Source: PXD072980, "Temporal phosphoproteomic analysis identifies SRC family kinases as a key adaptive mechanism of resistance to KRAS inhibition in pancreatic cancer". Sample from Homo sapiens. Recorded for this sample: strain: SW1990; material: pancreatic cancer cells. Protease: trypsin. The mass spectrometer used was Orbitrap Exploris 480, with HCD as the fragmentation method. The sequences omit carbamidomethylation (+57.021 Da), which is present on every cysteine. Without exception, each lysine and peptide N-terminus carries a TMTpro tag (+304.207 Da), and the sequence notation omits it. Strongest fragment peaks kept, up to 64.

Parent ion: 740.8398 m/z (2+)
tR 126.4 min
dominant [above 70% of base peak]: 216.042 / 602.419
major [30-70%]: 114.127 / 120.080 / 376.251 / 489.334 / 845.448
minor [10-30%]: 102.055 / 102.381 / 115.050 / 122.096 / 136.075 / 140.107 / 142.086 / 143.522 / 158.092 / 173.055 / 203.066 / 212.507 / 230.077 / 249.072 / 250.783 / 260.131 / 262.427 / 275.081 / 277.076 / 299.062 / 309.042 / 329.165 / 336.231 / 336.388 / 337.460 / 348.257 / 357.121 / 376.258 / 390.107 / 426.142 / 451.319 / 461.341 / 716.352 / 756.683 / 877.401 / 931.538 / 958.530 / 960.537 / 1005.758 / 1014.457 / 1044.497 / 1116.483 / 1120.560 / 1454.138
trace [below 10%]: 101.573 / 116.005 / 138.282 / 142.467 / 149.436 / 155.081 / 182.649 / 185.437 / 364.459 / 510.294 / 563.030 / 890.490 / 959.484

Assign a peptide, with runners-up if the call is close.
ALLY(ph)LCGGDD
Reliability: high
Next best: n/a

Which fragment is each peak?
y2 = 249.072, b1 = 376.251, b2 = 489.334, b3 = 602.419, b4 = 845.448, b5 = 958.530, a1 = 348.257, a2 = 461.341, int GGD = 230.077, int CGG = 275.081, int CGGD = 390.107, imm. Y = 136.075, imm. Y(ph) = 216.042